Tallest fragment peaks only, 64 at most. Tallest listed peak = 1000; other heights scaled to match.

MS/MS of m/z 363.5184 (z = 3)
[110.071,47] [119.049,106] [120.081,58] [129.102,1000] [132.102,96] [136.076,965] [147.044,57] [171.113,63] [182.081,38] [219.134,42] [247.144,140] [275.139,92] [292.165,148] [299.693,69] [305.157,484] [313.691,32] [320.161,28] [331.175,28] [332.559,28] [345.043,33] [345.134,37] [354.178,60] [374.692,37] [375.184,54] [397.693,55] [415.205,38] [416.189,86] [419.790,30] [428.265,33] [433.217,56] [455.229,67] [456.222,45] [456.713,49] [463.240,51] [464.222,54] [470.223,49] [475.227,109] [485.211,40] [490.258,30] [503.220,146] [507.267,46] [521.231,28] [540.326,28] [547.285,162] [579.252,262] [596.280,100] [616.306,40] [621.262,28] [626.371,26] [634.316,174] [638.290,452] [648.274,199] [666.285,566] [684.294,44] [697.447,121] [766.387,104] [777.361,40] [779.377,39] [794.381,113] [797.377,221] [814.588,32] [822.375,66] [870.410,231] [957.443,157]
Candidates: {"YKYSGRDSL": "very strong"}
Formula: C48H73N13O16
Monoisotopic mass: 1087.5298 Da
Mass error: +3.3 ppm
Matched intensity: 33%
Bond coverage: 7 of 8
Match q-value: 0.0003
Measured neutral mass: 1087.533 Da
Identified fragments: 132.102 [y1], 219.134 [y2], 490.258 [y4], 547.285 [y5], 634.316 [y6], 797.377 [y7], 463.240 [y8(2+)], 292.165 [b2], 455.229 [b3], 870.410 [b7], 957.443 [b8], 616.306 [y6-H2O], 275.139 [b2-NH3], 470.223 [b8-H2O(2+)], 416.189 [SGRD internal], 464.222 [YSGR internal], 136.076 [imm. Y]

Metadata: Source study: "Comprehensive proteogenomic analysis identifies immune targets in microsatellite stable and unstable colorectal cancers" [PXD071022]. Organism(s): Homo sapiens. Conditions of this sample: material: primary tumor tissue (colon); clinical group: colorectal adenocarcinoma; extract: HLA class I peptides (W6/32 immunoprecipitation). Protease digestion: not performed. The instrument in this experiment was Orbitrap Ascend.